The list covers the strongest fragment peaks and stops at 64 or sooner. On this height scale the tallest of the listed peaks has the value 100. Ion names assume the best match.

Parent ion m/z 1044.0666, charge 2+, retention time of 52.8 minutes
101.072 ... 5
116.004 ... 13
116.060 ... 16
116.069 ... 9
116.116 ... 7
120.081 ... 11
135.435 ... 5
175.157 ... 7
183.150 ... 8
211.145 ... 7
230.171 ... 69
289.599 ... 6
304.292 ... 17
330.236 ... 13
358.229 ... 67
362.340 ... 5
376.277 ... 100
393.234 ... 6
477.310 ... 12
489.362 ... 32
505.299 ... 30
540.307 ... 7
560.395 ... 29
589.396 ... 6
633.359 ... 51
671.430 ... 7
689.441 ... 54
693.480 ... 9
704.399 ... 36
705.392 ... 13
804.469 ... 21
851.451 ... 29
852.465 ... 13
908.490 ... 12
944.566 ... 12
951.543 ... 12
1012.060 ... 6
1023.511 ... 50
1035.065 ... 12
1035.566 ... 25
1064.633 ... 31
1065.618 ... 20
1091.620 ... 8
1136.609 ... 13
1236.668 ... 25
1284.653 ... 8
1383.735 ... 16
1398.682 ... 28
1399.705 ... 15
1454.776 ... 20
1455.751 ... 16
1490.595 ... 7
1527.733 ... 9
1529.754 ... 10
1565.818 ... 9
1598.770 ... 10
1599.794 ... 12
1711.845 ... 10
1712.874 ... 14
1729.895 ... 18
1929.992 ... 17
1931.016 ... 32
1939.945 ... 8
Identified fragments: 376.277 -> y1, 489.362 -> y2, 560.395 -> y3, 689.441 -> y4, 804.469 -> y5, 951.543 -> y6, 1064.633 -> y7, 1236.668 -> y9, 1383.735 -> y10, 1454.776 -> y11, 1729.895 -> y13, 358.229 -> b1, 505.299 -> b2, 633.359 -> b3, 704.399 -> b4, 851.451 -> b5, 908.490 -> b6, 1023.511 -> b7, 1136.609 -> b8, 1398.682 -> b10, 1527.733 -> b11, 1598.770 -> b12, 1711.845 -> b13, 671.430 -> y4-18, 1565.818 -> y12-17, 1712.874 -> y13-17, 330.236 -> a1, 477.310 -> a2, 1035.065 -> precursor-18(2+), 1035.566 -> precursor-17(2+), 101.072 -> imm Q, 120.081 -> imm F, 230.171 -> intact tag
Candidates: {"(tmt)-QFQAFGDLFDEAIK(tmt)": 0.99}
Modified residues: a TMT 6/10/11-plex tag on the N-terminus and a TMT 6/10/11-plex tag on K14
Theoretical neutral mass: 2086.1141 Da
Precursor mass error: +2.2 ppm
From protein: Trafficking protein particle complex subunit 11 (Trappc11, D3ZHI8)
Protein positions: 322-335
Organism: Rattus norvegicus
Measured neutral mass: 2086.119 Da

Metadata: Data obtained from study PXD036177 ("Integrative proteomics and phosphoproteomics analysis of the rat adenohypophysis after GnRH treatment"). The origin of the sample is Rattus norvegicus. Recorded for this sample: material: adenohypophysis; multiplexed conditions: negative control and GnRH (gonadorelin) treated. Digest: trypsin. MS/MS on Q Exactive HF, fragmentation by HCD.